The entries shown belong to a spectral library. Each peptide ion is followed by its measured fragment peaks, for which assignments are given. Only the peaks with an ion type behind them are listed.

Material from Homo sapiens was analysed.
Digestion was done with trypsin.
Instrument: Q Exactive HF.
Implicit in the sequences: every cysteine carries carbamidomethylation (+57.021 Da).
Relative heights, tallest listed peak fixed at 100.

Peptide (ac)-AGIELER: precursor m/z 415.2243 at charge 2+
(114.055; 19) <b1>;(143.118; 67) <internal-GI-CO>;(171.077; 5) <b2>;(171.112; 12) <internal-GI>
(175.119; 42) <y1>;(215.139; 14) <internal-IE-CO>;(243.135; 7) <internal-IE>;(256.166; 16) <a3>
(284.162; 7) <b3>;(287.135; 9) <y2-NH3>;(304.159; 6) <y2>;(417.247; 33) <y3>
(546.288; 100) <y4>;(716.396; 41) <y6>
Match confidence: high